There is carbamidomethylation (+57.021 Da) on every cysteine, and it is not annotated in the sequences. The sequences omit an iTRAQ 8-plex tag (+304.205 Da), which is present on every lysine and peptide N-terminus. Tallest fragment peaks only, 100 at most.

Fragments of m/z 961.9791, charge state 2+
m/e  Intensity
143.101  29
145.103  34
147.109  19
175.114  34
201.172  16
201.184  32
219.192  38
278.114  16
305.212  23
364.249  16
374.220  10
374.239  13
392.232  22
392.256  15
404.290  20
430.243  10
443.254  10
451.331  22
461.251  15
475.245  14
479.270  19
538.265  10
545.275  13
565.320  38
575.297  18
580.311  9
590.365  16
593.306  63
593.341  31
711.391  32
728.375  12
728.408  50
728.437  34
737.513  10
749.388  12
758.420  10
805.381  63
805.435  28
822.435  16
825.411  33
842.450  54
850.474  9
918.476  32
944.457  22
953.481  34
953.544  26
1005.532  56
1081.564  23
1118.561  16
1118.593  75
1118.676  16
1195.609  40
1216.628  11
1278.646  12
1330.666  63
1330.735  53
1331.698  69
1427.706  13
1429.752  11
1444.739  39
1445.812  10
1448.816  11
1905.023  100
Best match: SSNPDIYNPQAGSLR - strong
PTMs: only the fixed ones
Chemical formula: C75[13C]7H131N24[15N]O28
Theoretical neutral mass: 1921.9801 Da
Precursor error: -18.9 ppm
Precursor neutral mass: 1921.944 Da
Order not shown by the fragments: S1-S2, P4-D5, P9-R15
Annotation: y(7) (728.408) | y(8) (842.450) | y(10) (1118.593) | y(12) (1330.666) | y(13) (1444.739) | b(2) (479.270) | b(6) (918.476) | b(7) (1081.564) | b(8) (1195.609) | y(7)-NH3 (711.391) | y(8)-NH3 (825.411) | y(13)-NH3 (1427.706) | a(1) (364.249) | a(3) (565.320) | p-NH3 2+ (953.481) | tag ion (305.212)

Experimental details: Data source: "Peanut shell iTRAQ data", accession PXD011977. Source species: Arachis hypogaea. Recorded for this sample: run type: fraction series; material: shell; extract: high-pH reversed-phase peptide fraction; itraq channels: mixed treatment conditions. The protease here was trypsin. MS used: TripleTOF 5600.